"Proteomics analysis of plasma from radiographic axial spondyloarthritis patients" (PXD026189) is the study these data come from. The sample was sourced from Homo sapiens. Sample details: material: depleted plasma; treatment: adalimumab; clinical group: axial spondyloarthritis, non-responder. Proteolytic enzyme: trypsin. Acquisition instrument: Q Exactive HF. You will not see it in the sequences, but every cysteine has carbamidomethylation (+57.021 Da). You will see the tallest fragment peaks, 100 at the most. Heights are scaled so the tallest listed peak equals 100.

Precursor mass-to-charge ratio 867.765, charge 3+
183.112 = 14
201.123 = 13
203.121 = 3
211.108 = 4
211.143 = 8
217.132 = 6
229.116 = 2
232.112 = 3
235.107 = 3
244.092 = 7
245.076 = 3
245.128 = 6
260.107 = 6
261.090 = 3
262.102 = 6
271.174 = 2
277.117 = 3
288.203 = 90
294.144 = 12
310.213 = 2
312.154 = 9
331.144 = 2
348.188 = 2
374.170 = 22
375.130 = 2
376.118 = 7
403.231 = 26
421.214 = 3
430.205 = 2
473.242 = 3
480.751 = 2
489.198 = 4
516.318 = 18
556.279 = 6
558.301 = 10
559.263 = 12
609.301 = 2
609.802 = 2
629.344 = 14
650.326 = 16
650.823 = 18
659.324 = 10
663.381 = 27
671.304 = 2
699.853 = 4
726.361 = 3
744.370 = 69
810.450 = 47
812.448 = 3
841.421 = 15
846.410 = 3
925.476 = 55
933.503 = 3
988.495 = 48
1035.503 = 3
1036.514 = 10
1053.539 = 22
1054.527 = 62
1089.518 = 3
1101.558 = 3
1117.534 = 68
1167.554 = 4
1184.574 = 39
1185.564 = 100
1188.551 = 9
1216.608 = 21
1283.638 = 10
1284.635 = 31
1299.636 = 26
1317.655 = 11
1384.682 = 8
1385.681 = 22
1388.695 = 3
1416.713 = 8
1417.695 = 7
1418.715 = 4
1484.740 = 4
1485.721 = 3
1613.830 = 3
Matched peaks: 183.112 is int VT-H2O, 201.123 is int VT, 211.108 is int EV-H2O, 217.132 is int PF-CO, 229.116 is int EV, 232.112 is int CV-CO, 245.076 is int Q(+0.98)D, 245.128 is int PF, 260.107 is int CV, 261.090 is int MQ(+0.98), 271.174 is y2-NH3, 277.117 is int FE, 288.203 is y2, 331.144 is int GIC, 374.170 is int PFE, 376.118 is int MQ(+0.98)D, 403.231 is y3, 421.214 is b8(2+), 473.242 is int PFEV, 489.198 is int DPFE, 516.318 is y4, 558.301 is b5, 559.263 is b10(2+), 629.344 is b6, 650.326 is b12-H2O(2+), 650.823 is b12-NH3(2+), 659.324 is b12(2+), 663.381 is y5, 699.853 is b13-H2O(2+), 726.361 is b7-H2O, 744.370 is b7, 810.450 is y6, 841.421 is b8, 925.476 is y7, 988.495 is b9, 1036.514 is y8-H2O, 1054.527 is y8, 1117.534 is b10, 1167.554 is y9-H2O, 1185.564 is y9, 1216.608 is b11, 1284.635 is y10, 1299.636 is b12-H2O, 1317.655 is b12, 1385.681 is y11, 1416.713 is b13, 1484.740 is y12
Candidates, best first:
  KGICVADPFEVTVMQ(+0.98)DFFIDLR 80%
  KGICVADPFEVTVMQDFFIDLR as its M+1 isotope 20%
Observed mass: 2600.273 Da